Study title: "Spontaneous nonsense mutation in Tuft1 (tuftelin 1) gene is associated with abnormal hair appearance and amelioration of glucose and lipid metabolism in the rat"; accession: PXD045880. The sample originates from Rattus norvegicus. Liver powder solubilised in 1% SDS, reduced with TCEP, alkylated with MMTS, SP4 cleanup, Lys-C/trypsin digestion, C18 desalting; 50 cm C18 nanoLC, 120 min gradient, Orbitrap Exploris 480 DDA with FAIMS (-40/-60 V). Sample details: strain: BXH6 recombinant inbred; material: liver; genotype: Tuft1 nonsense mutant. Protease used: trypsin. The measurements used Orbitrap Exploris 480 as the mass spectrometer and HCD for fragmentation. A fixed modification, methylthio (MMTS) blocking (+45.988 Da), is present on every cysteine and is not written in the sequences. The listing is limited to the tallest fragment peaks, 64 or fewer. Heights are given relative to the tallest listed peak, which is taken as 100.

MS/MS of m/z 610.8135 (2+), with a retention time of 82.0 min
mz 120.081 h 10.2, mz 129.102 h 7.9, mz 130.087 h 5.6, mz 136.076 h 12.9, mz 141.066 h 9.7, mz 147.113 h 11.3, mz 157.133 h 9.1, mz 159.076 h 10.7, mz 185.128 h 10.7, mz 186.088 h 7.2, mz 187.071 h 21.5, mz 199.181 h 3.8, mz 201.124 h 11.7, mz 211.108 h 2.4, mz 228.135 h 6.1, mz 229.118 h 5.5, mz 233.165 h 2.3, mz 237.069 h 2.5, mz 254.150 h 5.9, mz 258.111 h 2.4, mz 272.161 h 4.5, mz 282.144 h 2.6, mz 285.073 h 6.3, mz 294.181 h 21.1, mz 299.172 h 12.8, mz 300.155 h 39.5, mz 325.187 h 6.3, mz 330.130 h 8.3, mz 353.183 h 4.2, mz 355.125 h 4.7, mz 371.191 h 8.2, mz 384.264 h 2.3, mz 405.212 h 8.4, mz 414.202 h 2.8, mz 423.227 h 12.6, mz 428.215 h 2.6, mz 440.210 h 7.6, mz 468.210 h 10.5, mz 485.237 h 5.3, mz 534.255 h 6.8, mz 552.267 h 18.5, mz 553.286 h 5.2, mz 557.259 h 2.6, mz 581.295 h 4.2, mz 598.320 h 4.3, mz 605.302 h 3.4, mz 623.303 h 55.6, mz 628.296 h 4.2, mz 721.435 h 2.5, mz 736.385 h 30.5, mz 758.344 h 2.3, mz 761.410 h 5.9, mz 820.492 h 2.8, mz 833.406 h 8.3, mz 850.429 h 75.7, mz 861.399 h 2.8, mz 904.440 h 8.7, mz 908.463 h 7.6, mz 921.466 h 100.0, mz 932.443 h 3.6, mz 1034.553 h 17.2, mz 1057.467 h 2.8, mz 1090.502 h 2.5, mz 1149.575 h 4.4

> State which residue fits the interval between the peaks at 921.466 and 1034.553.
The interval measures 113.087 and matches leucine or isoleucine (L/I), residue mass 113.084.

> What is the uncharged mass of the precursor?
That works out to 1219.612 Da: (m/z − 1.00728) × 2.

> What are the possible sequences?
ADIANLAEEFK
Est. probability: 0.99

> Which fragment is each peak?
120.08: imm(F); 129.10: y1-H2O; 130.09: y1-NH3; 147.11: y1; 157.13: int. IA-CO; 159.08: a2; 185.13: int. IA; 186.09: int. AN; 187.07: b2; 201.12: int. DI-CO; 228.14: int. NL; 229.12: int. DI; 272.16: a3; 282.14: b3-H2O; 294.18: y2; 299.17: int. IAN; 300.16: b3; 330.13: int. AEE; 353.18: b4-H2O; 371.19: b4; 405.21: y3-H2O; 423.23: y3; 428.22: int. NLAE; 468.21: b5-NH3; 485.24: b5; 534.26: y4-H2O; 552.27: y4; 581.30: b6-NH3; 598.32: b6; 623.30: y5; 736.39: y6; 833.41: y7-NH3; 850.43: y7; 904.44: y8-NH3; 921.47: y8; 1034.55: y9; 1149.58: y10

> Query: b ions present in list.
b2, b3, b4, b5 and b6.

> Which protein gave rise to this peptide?
Aconitate hydratase, mitochondrial (Aco2, Q9ER34), residues 313 to 323.

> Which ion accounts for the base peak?
m/z 921.466 is identified as y8, representing the last 8 residues (ANLAEEFK), charge 1+.

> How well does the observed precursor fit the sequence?
The error is +3.3 ppm, given a calculated m/z of 610.8115.